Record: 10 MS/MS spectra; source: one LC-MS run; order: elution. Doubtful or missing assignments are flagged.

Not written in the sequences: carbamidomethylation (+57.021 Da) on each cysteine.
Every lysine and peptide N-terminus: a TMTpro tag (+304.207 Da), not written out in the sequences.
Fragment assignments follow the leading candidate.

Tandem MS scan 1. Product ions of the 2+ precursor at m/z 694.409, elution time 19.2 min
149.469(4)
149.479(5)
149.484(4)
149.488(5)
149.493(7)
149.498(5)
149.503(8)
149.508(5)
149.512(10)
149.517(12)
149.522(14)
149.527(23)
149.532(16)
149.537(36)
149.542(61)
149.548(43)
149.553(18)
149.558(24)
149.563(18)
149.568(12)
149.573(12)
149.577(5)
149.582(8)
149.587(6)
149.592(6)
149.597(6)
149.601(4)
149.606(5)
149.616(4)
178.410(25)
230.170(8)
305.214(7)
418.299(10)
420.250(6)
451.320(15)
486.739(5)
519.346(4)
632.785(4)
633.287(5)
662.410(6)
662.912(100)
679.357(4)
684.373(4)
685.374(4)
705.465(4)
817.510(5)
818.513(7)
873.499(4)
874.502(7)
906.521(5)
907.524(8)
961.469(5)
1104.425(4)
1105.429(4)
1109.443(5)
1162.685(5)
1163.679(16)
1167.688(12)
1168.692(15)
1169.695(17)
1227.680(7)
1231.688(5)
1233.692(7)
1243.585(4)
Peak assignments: nothing assigned
Leading candidate: no reliable match
Measured neutral mass: 1386.803 Da

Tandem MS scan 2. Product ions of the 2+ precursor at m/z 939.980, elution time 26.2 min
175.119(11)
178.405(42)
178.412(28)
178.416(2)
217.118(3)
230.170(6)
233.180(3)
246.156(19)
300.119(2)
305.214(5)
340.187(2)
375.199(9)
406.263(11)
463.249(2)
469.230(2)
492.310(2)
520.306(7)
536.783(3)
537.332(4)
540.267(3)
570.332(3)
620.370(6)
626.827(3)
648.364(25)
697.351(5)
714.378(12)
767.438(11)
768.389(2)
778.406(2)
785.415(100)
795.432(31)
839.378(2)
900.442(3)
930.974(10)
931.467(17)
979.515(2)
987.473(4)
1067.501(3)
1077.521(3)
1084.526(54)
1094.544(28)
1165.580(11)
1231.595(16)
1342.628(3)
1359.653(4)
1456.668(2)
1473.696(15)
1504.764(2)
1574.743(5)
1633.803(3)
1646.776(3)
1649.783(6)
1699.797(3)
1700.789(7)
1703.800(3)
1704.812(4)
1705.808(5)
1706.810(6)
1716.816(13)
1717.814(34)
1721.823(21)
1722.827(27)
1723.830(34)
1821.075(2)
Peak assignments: nothing assigned
Leading candidate: none found
Measured neutral mass: 1877.945 Da

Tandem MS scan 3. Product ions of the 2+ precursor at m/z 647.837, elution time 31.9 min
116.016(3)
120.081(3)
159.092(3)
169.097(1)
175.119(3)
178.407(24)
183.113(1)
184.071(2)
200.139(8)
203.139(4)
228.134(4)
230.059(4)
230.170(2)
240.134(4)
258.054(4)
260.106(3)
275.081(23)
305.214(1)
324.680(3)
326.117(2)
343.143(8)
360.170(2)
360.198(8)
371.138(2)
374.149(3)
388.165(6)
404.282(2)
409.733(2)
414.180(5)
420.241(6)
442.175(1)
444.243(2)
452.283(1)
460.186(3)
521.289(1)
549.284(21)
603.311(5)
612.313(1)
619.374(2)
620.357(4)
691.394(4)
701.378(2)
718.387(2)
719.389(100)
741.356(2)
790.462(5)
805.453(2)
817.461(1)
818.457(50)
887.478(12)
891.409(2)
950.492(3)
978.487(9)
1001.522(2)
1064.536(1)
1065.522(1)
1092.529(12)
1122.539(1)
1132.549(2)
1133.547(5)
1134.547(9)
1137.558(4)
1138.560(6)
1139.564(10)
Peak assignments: nothing assigned
Leading candidate: none found
Measured neutral mass: 1293.659 Da

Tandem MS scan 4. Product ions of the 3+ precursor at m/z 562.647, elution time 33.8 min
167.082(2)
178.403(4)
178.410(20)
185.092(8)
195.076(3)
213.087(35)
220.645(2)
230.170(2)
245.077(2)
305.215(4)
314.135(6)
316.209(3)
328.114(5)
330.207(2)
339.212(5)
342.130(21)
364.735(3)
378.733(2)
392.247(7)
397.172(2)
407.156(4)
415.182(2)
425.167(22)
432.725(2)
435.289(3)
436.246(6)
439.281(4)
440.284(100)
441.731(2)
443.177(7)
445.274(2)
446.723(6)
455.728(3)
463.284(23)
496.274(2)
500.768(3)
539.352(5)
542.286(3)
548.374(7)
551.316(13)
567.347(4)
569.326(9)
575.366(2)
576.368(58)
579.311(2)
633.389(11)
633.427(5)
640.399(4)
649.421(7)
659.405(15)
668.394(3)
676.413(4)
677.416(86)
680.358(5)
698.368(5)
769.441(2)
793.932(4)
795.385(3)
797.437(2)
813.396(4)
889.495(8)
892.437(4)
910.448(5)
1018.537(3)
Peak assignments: nothing assigned
Leading candidate: no peptide assigned
Measured neutral mass: 1684.919 Da

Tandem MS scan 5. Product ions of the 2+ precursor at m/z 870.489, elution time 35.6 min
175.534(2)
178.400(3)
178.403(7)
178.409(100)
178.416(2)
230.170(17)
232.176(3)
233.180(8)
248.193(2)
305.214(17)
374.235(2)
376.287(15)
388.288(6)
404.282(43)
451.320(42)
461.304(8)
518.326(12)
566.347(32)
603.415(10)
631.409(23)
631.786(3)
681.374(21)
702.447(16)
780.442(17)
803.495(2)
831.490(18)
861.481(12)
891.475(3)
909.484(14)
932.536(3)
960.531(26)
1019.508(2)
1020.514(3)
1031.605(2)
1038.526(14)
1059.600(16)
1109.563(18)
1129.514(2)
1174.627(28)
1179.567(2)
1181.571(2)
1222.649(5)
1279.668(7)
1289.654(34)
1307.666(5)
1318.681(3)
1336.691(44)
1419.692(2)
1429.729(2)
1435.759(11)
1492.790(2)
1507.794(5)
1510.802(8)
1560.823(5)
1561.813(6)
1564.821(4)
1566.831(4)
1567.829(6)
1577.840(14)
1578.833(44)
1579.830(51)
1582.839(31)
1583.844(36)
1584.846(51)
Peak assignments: nothing assigned
Leading candidate: unknown
Measured neutral mass: 1738.963 Da

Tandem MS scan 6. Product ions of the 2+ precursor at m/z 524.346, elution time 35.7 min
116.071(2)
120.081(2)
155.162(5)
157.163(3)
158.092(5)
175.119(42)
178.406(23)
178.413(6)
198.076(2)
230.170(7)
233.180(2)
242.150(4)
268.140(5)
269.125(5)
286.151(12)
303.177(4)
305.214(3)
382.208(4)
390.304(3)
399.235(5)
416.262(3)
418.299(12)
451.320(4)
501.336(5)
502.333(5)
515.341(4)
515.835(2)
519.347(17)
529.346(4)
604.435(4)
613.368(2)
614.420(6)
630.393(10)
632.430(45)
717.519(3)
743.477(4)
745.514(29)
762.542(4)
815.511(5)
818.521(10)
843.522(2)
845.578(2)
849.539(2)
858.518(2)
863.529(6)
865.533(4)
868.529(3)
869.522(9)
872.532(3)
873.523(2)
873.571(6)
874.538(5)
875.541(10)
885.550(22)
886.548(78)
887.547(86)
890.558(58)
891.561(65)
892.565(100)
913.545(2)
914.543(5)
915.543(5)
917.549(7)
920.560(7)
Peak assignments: nothing assigned
Leading candidate: unidentified
Measured neutral mass: 1046.677 Da

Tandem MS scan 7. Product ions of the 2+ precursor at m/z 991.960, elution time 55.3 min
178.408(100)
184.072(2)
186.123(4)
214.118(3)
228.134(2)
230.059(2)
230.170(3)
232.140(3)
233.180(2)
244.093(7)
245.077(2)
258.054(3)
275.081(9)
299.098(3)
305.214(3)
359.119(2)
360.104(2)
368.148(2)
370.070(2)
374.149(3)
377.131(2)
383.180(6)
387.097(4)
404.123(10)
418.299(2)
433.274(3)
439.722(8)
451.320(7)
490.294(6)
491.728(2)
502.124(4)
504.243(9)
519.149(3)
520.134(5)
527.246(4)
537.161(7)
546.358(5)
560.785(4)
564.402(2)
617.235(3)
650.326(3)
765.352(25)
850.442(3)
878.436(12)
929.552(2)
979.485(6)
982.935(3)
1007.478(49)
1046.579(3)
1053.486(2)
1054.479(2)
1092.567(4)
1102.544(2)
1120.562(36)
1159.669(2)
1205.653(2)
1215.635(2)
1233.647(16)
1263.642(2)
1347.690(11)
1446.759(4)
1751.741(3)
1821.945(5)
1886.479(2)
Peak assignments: nothing assigned
Leading candidate: not identified
Measured neutral mass: 1981.905 Da

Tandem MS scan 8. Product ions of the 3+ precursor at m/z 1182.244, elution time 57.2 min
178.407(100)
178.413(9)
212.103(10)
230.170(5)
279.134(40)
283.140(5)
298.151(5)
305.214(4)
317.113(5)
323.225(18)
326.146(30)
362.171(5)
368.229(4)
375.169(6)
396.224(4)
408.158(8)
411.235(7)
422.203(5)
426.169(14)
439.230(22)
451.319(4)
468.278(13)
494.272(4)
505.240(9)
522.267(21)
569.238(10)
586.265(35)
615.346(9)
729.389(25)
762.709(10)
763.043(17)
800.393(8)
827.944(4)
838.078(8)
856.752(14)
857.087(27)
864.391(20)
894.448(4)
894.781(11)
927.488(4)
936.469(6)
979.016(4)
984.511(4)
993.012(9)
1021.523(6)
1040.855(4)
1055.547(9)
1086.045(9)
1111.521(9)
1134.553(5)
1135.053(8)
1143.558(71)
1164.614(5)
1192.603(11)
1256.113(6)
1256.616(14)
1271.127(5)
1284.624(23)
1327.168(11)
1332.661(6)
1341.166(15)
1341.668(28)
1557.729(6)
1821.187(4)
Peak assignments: nothing assigned
Leading candidate: unidentified
Measured neutral mass: 3543.710 Da

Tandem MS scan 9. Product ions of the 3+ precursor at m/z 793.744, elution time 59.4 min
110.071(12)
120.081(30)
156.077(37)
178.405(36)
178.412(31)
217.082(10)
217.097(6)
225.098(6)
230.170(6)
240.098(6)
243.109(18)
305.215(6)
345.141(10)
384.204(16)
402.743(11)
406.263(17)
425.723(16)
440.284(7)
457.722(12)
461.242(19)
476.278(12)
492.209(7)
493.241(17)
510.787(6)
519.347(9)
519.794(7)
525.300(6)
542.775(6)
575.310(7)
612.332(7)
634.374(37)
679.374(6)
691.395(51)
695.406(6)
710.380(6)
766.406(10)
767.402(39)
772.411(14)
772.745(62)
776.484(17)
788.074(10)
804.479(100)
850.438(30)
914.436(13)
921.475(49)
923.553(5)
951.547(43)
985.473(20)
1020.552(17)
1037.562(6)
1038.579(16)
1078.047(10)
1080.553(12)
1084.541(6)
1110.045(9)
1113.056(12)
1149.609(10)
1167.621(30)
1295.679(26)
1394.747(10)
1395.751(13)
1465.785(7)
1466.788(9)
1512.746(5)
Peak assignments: nothing assigned
Leading candidate: unknown
Measured neutral mass: 2378.210 Da

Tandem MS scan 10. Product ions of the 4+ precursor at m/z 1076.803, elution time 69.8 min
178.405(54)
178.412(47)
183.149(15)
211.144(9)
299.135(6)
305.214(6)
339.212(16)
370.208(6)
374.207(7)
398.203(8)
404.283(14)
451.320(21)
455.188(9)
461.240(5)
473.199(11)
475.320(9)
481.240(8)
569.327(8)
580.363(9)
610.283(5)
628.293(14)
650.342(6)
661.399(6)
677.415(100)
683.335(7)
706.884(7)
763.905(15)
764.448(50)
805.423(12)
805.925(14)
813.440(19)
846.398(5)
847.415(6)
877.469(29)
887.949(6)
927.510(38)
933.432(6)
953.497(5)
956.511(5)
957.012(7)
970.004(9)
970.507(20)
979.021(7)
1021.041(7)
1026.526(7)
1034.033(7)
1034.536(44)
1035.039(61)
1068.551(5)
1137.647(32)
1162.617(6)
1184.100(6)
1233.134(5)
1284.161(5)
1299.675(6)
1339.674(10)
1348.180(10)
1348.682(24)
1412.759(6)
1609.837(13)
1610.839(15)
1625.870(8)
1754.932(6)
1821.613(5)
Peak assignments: nothing assigned
Leading candidate: not identified
Measured neutral mass: 4303.183 Da

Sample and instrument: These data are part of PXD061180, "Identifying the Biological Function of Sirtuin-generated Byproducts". This sample is of Homo sapiens origin. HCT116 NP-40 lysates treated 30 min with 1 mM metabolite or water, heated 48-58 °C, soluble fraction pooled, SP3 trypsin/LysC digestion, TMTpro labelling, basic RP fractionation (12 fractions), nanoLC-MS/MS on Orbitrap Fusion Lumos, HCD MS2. The sample: strain: HCT116; material: cell lysate; extract: soluble fraction after 48-58 °C heat gradient; multiplexed treatments: water control, O-acetyl-ADP-ribose, ADP-ribose, nicotinamide, NAD, AMP (1 mM each). Cleaved with trypsin. Instrument: Orbitrap Fusion Lumos; fragmentation: HCD.